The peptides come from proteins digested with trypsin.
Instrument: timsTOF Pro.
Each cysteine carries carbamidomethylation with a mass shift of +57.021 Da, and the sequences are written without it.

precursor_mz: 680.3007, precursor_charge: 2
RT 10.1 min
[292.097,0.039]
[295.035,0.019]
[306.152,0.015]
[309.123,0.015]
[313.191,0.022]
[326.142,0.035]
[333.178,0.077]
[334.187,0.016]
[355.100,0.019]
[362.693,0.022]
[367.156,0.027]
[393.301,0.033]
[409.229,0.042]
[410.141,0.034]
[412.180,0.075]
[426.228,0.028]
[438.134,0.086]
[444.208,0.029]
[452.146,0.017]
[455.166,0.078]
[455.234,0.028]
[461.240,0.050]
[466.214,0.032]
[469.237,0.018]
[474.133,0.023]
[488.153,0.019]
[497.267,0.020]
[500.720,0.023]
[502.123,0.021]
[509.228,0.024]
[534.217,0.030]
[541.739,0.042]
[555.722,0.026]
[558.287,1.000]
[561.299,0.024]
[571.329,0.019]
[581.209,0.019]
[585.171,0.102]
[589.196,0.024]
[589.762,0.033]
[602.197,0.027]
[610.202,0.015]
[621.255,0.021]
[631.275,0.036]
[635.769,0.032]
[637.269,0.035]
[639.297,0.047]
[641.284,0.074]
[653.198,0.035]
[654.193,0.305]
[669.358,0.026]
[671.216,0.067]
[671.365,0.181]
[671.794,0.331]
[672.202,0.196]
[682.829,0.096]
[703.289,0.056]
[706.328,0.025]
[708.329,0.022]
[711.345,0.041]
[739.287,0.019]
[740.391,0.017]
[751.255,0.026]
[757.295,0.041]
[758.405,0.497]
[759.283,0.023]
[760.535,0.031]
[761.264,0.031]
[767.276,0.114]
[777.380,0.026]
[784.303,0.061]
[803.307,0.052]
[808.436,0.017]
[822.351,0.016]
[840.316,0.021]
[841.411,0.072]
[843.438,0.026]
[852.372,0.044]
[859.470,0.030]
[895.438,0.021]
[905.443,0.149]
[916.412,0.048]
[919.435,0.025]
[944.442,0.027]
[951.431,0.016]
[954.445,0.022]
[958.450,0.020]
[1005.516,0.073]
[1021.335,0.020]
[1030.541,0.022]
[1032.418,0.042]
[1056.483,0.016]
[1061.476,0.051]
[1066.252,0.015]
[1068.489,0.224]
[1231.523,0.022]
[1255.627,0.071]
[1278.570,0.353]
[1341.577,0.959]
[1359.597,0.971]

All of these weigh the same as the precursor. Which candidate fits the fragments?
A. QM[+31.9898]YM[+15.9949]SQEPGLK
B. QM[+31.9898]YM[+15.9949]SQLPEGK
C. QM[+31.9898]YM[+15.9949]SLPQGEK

C
Tally of matched b and y ions: 8 for A, 9 for B and 11 for C.

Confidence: fairly confident, 90%
Assigned peaks: 558.29 [y5]; 1359.60 [p]; 758.41 [y7]; 671.79 [p-NH3++]; 1068.49 [y9]; 672.20 [b5-NH3]; 671.37 [y6]; 905.44 [y8]; 585.17 [b4-NH3]; 438.13 [b3-NH3]; 455.17 [b3]; 333.18 [y3]; 671.22 [b5-H2O]; 784.30 [b6-H2O]; 461.24 [y4]; 292.10 [b2]; 444.21 [y4-NH3]; 602.20 [b4]; 1231.52 [y10]; 740.39 [y7-H2O]